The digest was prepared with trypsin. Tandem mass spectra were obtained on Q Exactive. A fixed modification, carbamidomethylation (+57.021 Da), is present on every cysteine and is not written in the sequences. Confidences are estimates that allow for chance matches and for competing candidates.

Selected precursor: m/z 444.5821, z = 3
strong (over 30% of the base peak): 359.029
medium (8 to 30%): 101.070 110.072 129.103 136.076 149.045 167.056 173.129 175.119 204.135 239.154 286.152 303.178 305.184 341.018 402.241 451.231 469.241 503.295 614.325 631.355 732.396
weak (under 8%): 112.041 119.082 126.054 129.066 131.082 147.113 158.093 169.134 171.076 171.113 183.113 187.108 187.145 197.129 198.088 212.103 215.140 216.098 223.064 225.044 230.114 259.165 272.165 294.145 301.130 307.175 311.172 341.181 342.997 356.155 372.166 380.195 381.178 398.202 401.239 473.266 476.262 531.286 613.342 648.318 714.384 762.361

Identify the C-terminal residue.
R, arginine.

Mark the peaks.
{"175.12": "y1", "303.18": "y2", "503.30": "y4", "631.36": "y5", "732.40": "y6", "216.10": "b2", "158.09": "y1-NH3", "286.15": "y2-NH3", "613.34": "y5-H2O", "614.33": "y5-NH3", "307.18": "y5-H2O^2+", "714.38": "y6-H2O", "198.09": "b2-H2O", "311.17": "b3-H2O", "398.20": "b4-H2O", "469.24": "b5-H2O", "101.07": "a1"}

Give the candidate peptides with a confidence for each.
1. QSISAITQTVQR (99%)
Looks chimeric with: FSHYLNVAPTGK (3+, m/z 445.24): y1 147.11, y2 204.14, y3 305.18, b3 372.17, b5 648.32, b6 762.36